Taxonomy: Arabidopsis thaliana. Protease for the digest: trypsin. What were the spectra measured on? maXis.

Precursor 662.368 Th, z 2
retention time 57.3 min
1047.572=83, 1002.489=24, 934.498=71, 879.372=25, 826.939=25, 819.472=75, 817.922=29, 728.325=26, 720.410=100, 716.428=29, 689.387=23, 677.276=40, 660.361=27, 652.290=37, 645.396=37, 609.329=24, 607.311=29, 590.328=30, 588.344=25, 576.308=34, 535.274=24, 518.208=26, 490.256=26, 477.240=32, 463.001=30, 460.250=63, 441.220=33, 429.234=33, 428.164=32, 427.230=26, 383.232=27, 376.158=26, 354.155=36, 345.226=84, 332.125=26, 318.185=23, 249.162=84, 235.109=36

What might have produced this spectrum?
1. YILDVLFN[Deamidated]GLR, 0.99

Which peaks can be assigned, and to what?
  345.23 y3
  460.25 y4
  607.31 y5
  720.41 y6
  819.47 y7
  934.50 y8
  1047.57 y9
  249.16 a2

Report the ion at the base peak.
m/z 720.410 is assigned as y6, that is, the last 6 residues (LFNGLR), charge 1+.

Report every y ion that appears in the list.
y3, y4, y5, y6, y7, y8 and y9.

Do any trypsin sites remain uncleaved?
Missed cleavages: none.

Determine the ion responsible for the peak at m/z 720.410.
mz=720.410; ion=y6; description=the last 6 residues (LFNGLR), charge 1+